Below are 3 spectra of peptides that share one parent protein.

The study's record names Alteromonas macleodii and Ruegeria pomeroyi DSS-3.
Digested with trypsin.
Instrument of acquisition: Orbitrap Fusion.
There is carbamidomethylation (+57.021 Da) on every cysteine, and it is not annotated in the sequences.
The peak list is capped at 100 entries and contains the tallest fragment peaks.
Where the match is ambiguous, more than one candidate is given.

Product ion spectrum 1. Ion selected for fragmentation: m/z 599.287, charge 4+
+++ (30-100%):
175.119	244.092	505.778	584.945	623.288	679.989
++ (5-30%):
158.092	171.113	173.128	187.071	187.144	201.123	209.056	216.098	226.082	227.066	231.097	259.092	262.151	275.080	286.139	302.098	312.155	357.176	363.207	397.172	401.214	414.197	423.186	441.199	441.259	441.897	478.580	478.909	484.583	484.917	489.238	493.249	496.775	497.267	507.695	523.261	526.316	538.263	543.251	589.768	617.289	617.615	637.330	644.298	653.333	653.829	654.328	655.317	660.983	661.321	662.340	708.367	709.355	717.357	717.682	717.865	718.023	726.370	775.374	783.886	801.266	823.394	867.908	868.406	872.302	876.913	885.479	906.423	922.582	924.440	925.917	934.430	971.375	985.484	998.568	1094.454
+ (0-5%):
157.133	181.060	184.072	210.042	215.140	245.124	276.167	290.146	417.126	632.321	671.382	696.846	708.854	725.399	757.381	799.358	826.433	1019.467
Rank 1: DQLGLDGEDQPTDERPARPER [0.99]
Matched peaks:
  158.09 y1-NH3
  171.11 internal LG
  175.12 y1
  187.07 internal GE
  216.10 a2
  226.08 b2-H2O
  227.07 b2-NH3
  244.09 b2
  286.14 internal GLD
  302.10 internal DGE
  357.18 b3
  363.21 y6^2
  397.17 b4-NH3
  401.21 y3
  414.20 b4
  417.13 internal DGED
  441.26 y7^2
  441.90 y11^3
  484.58 y12^3
  484.92 y12^3 iso1
  496.78 y8-H2O^2
  497.27 y8-NH3^2
  505.78 y8^2
  584.95 y15^3
  623.29 y16^3
  653.33 y11-H2O^2
  653.83 y11-NH3^2
  654.33 y11-NH3^2 iso1
  660.98 y17^3
  661.32 y17^3 iso1
  662.34 y11^2
  679.99 y18^3
  717.68 y19^3
  725.40 y6
  726.37 y12^2
  775.37 y13-NH3^2
  783.89 y13^2
  867.91 y15-H2O^2
  868.41 y15-NH3^2
  876.91 y15^2
  925.92 y16-NH3^2
  934.43 y16^2
Likely also present: NCTDAVFESR, 2+, precursor 599.76. Ions: y2 262.15, b2 275.08, y4 538.26, y5 637.33, y6 708.37, y7 823.39, y8 924.44

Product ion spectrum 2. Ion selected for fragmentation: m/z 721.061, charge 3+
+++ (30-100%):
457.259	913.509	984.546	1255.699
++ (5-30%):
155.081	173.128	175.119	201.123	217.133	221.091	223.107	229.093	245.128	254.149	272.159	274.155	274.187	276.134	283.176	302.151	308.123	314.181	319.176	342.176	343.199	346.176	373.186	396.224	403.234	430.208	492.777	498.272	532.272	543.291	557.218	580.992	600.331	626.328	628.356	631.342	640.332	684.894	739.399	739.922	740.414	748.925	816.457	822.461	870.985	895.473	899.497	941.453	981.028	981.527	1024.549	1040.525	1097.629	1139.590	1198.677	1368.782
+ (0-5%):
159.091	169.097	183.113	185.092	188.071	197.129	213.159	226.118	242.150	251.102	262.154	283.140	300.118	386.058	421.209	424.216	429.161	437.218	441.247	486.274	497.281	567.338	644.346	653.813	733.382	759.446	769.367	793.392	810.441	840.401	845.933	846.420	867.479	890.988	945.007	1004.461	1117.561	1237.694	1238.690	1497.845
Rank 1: ISYGPFQLGTLAPGKVEEVR [0.99]
Matched peaks:
  155.08 internal GP
  169.10 internal AP
  173.13 a2
  175.12 y1
  183.11 b2-H2O
  201.12 b2
  217.13 internal PF-CO
  221.09 internal YG
  223.11 internal SY-CO
  226.12 internal APG
  242.15 internal QL
  245.13 internal PF
  251.10 internal SY
  254.15 internal LGT-H2O
  272.16 internal LGT
  274.19 y2
  276.13 internal FQ
  283.18 internal PGK
  302.15 internal GPF
  308.12 internal SYG
  343.20 internal GTLA
  346.18 b3-H2O
  373.19 internal PFQ
  403.23 y3
  421.21 b4
  430.21 internal GPFQ
  457.26 y8^2
  486.27 internal PFQL
  492.78 y9^2
  532.27 y4
  543.29 internal PFQLG
  628.36 y12^2
  631.34 y5
  640.33 internal PGKVEE
  684.89 y13^2
  739.92 y14-H2O^2
  740.41 y14-NH3^2
  748.93 y14^2
  793.39 b7
  816.46 y7
  822.46 y15^2
  870.99 y16^2
  890.99 y17-NH3^2
  899.50 y17^2
  913.51 y8
  981.03 y18^2
  981.53 y18^2 iso1
  984.55 y9
  1024.55 y19^2
  1097.63 y10
  1198.68 y11
  1237.69 y12-H2O
  1238.69 y12-H2O iso1
  1255.70 y12
  1368.78 y13

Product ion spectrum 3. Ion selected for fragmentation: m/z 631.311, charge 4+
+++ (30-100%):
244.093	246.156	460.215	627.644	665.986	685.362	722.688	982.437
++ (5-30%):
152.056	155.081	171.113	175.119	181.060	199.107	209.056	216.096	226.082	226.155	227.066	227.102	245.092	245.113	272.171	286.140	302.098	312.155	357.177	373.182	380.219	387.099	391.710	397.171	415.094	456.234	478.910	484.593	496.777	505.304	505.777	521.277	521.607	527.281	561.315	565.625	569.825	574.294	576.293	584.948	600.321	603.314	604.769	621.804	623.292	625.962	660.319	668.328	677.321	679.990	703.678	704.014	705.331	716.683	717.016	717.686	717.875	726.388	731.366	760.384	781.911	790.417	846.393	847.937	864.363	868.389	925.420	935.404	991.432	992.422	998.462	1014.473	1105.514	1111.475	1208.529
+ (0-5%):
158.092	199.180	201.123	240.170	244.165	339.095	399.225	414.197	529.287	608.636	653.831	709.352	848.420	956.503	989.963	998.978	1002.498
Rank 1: DQLGLDGEDQPTDERPARPERK [0.99]
Matched peaks:
  216.10 a2
  226.08 b2-H2O
  227.07 b2-NH3
  244.09 b2
  286.14 internal GLD
  302.10 internal DGE
  357.18 b3
  380.22 y9^3
  397.17 b4-NH3
  399.23 internal LGLD
  414.20 b4
  484.59 y12^3
  505.30 y8^2
  527.28 b5
  561.32 y9-NH3^2
  565.63 y14^3
  569.83 y9^2
  608.64 y15^3
  627.64 y16^3
  665.99 y17^3
  703.68 y18^3
  704.01 y18^3 iso1
  717.88 y12-NH3^2
  722.69 y19^3
  726.39 y12^2
  760.38 y20^3
  781.91 y13-NH3^2
  790.42 y13^2
  847.94 y14^2
  989.96 y17-NH3^2
Likely also present: RTDSPKPEGGYETNWR, 3+, precursor 631.64. Ions: y1 175.12, b3 373.18, b4 460.22, b6 685.36, y5 705.33, y6 868.39, y7 925.42, y8 982.44, y9 1111.48, y10 1208.53

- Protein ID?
  Pseudouridine synthase (SPO2984, Q5LP66, Ruegeria pomeroyi).

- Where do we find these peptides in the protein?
  ISYGPFQLGTLAPGKVEEVR (213-232), DQLGLDGEDQPTDERPARPER (238-258), DQLGLDGEDQPTDERPARPERK (238-259).

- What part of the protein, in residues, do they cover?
  11% of the sequence (42 out of 387 residues).